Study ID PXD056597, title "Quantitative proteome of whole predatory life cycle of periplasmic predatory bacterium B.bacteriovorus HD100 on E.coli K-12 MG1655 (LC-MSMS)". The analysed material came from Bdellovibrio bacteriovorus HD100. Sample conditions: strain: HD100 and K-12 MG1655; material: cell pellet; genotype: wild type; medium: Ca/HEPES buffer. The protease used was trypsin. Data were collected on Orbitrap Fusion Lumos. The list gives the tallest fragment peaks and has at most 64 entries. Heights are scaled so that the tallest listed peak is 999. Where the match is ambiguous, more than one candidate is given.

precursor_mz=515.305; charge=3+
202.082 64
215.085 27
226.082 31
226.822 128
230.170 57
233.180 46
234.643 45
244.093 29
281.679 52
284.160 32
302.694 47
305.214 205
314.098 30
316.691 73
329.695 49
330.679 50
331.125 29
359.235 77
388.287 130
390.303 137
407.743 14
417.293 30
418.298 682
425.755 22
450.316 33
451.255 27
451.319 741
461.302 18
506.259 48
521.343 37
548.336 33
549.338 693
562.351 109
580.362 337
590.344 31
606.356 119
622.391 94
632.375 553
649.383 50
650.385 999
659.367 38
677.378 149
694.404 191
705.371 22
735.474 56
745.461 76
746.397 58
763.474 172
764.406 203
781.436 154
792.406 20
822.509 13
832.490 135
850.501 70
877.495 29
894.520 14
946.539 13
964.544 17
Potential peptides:
1. [TMTpro]-IMTLSNEK[TMTpro] | almost certain, 99%
Mods: a TMTpro tag on the N-terminus and a TMTpro tag on K8
Theoretical neutral mass: 1542.8937 Da
Intensity explained: 82%
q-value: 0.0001
Organism: Bdellovibrio bacteriovorus
Fragment matches: b3+ 650.385 | y1+ 451.319 | b2+ 549.338 | b1+ 418.298 | b3-H2O+ 632.375 | y2+ 580.362 | tag ion 305.214 | y4-NH3+ 764.406 | y3+ 694.404 | b4+ 763.474 | y4+ 781.436 | y3-NH3+ 677.378 | a1+ 390.303 | b5-H2O+ 832.490 | y2-H2O+ 562.351 | a3+ 622.391 | b4-H2O+ 745.461 | b5+ 850.501 | int SN 202.082 | a4+ 735.474 | y2-H2O++ 281.679 | a2+ 521.343 | int NE-H2O 226.082 | int NE 244.093 | y5-NH3+ 877.495 | int SNE 331.125 | b6+ 964.544 | y5+ 894.520 | a5+ 822.509 | b6-H2O+ 946.539